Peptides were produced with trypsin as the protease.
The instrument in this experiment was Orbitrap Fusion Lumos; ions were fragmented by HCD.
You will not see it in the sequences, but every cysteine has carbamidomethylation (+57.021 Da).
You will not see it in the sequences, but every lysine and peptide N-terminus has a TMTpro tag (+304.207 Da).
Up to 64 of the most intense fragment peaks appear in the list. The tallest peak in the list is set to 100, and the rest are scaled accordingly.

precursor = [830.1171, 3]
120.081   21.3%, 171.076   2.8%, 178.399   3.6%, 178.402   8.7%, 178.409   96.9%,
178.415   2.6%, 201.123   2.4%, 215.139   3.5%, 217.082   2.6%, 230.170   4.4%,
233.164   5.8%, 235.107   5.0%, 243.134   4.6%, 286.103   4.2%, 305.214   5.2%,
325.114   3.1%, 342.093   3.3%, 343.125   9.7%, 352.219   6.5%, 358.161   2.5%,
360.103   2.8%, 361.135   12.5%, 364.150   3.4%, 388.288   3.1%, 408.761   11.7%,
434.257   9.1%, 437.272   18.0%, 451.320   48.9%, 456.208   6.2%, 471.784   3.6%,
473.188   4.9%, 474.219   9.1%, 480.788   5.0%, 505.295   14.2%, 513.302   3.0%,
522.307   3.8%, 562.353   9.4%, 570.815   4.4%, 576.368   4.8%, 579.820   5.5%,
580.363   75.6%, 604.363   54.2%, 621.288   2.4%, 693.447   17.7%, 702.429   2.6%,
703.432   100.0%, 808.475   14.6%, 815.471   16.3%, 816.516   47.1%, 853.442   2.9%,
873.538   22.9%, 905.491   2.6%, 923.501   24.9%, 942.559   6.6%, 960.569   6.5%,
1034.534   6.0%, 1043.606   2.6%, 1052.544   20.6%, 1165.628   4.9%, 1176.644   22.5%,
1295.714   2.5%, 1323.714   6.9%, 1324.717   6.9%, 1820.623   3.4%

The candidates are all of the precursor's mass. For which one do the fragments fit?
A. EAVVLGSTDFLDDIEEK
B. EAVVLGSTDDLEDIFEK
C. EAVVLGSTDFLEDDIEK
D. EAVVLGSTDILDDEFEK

C (EAVVLGSTDFLEDDIEK).

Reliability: high, 99%
Identified fragments: 120.081: imm(F), 215.139: internal-LE-CO, 217.082: internal-TD, 243.134: internal-LE, 305.214: cleaved tag, 342.093: internal-EDD-H2O, 358.161: internal-LED, 360.103: internal-EDD, 361.135: internal-GSTD, 364.150: internal-TDF, 434.257: b_1, 451.320: y_1, 473.188: internal-LEDD, 505.295: b_2, 562.353: y_2-H2O, 576.368: a_3, 580.363: y_2, 604.363: b_3, 693.447: y_3, 703.432: b_4, 808.475: y_4, 816.516: b_5, 873.538: b_6, 905.491: y_5-H2O, 923.501: y_5, 942.559: b_7-H2O, 960.569: b_7, 1034.534: y_6-H2O, 1043.606: b_8-H2O, 1052.544: y_6, 1165.628: y_7, 1176.644: b_9, 1295.714: a_10, 1323.714: b_10, 1324.717: b_10+i